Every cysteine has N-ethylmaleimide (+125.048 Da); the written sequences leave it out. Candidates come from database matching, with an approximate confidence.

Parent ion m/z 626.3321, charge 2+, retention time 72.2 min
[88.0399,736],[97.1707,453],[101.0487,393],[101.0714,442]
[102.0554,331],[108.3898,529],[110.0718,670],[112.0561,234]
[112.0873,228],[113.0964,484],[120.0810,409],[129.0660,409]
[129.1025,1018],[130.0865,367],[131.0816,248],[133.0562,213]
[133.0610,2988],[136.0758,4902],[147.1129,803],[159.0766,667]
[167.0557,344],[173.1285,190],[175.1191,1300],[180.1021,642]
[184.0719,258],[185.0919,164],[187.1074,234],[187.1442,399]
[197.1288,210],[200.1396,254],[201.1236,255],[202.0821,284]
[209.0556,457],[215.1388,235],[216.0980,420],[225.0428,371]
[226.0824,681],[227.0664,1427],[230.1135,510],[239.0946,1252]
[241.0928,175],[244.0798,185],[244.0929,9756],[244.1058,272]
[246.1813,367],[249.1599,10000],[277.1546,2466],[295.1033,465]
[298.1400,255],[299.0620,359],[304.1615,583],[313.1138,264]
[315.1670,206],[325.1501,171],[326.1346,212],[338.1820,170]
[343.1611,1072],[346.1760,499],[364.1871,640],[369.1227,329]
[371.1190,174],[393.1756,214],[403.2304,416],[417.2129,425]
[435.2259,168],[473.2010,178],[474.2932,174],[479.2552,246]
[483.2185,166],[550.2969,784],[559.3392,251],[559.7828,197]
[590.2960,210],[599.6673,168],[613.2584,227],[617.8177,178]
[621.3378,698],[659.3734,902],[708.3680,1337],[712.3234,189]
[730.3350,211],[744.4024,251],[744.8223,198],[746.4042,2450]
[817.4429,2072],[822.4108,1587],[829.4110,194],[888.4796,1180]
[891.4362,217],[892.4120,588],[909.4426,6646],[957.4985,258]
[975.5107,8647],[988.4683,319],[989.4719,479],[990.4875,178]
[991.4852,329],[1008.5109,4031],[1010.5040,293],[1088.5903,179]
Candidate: YISAASGQEVVK
Estimated confidence: near certain, 99%
Chemical formula: C55H90N14O19 | Calculated monoisotopic mass: 1250.6507 Da | Explained intensity: 45% | Bond coverage: 9 of 11 | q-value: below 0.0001 | Order not fixed by the main ion series: G7-Q8, E9-V10
What each peak is: 101.0714 imm(Q), 102.0554 imm(E), 129.1025 y1-H2O, 130.0865 y1-NH3, 131.0816 internal SA-CO, 136.0758 imm(Y), 147.1129 y1, 159.0766 internal SA, 173.1285 internal IS-CO, 201.1236 internal IS, 216.0980 internal ASG, 230.1135 internal SAA, 246.1813 y2, 249.1599 a2, 277.1546 b2, 346.1760 b3-H2O, 364.1871 b3, 417.2129 b4-H2O, 435.2259 b4, 474.2932 y4, 479.2552 y10-H2O++, 617.8177 precursor-NH3++, 659.3734 y6, 746.4042 y7, 817.4429 y8, 888.4796 y9, 957.4985 y10-H2O, 975.5107 y10, 988.4683 b10-H2O, 1088.5903 y11
Probable second peptide in the scan: DQVSNSAFVER [z=2] - 175.1191 y1, 244.0929 b2, 304.1615 y2, 343.1611 b3, 403.2304 y3, 550.2969 y4, 621.3378 y5, 708.3680 y6, 822.4108 y7, 909.4426 y8, 1008.5109 y9

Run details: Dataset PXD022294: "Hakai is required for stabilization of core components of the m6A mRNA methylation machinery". Organism(s): Drosophila melanogaster. Conditions of this sample: strain: S2R+; material: cells; genotype: control knockdown (lacZ dsRNA). Digestion: trypsin. Fragmentation by HCD; spectra measured on Q Exactive Plus.